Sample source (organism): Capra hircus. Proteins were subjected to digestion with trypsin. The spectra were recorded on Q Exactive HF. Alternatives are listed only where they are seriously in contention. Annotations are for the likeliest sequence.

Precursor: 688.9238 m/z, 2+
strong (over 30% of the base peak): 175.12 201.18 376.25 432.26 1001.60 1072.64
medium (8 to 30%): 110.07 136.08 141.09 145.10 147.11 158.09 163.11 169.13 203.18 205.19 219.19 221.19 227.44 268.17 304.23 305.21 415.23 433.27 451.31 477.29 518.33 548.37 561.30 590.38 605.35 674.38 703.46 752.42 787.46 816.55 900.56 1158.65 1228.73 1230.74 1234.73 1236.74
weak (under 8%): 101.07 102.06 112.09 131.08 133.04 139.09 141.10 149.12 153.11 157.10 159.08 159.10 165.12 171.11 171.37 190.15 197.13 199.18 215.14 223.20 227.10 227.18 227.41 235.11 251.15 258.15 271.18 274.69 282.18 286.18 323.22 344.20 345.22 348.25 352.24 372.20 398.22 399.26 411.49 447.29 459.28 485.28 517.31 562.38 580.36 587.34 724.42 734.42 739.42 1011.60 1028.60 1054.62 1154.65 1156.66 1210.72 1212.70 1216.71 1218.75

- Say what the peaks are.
  175.12 [y1], 376.25 [b1], 432.26 [y4], 1001.60 [y9], 590.38 [b3], 703.46 [b4], 787.46 [y7], 900.56 [y8], 674.38 [y6], 305.21 [intact tag], 158.09 [y1-NH3], 477.29 [b2], 816.55 [b5], 561.30 [y5], 415.23 [y4-NH3], 348.25 [a1], 112.09 [R-NH3 immonium], 102.06 [E immonium], 271.18 [y2-NH3], 459.28 [b2-H2O], 345.22 [y3], 562.38 [a3], 258.15 [int. SGI]

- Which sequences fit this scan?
    [+304.2054]-ATLLLESGIR | 0.99

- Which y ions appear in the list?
  y1, y3, y4, y5, y6, y7, y8 and y9.

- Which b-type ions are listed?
  b1, b2, b3, b4 and b5.

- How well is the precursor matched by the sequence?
  Theory gives m/z 688.9244; the error is then -0.8 ppm.